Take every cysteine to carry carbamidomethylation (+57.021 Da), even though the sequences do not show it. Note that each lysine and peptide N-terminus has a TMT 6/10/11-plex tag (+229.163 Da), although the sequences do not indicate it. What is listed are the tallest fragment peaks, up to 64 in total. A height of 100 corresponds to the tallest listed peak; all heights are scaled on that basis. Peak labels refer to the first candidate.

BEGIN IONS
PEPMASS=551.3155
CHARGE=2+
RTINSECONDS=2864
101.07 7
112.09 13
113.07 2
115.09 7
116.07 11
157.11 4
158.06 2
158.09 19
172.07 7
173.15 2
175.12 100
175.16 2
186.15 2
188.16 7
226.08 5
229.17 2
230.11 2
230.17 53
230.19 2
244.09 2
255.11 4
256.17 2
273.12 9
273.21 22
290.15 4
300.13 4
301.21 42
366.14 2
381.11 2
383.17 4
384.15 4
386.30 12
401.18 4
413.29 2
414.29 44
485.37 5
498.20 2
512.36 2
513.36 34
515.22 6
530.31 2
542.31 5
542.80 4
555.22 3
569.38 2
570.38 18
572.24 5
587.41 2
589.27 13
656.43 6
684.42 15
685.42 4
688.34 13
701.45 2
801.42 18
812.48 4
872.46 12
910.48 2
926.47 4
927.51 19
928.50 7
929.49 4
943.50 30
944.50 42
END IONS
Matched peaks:
Imm-Q	101.07
Imm-R-NH3	112.09
y1-H2O	157.11
y1-NH3	158.09
int GN	172.07
y1	175.12
whole tag	230.17
int QD	244.09
y2-NH3	273.12
a1	273.21
y2	290.15
int GNQ	300.13
b1	301.21
a2	386.30
y3-NH3	401.18
b2	414.29
a3	485.37
b3	513.36
y4-NH3	515.22
p-H2O 2+	542.31
p-NH3 2+	542.80
b4	570.38
y5-NH3	572.24
y5	589.27
a5	656.43
b5	684.42
y6	688.34
y7	801.42
b6	812.48
b7-NH3	910.48
b7	927.51
Candidate sequences:
* ALVGNQDR	99%
Mass error: +2.1 ppm
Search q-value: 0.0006

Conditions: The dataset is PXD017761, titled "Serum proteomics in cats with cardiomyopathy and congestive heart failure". Taxon: Felis catus. The digestion used trypsin. Tandem mass spectra were obtained on Q Exactive.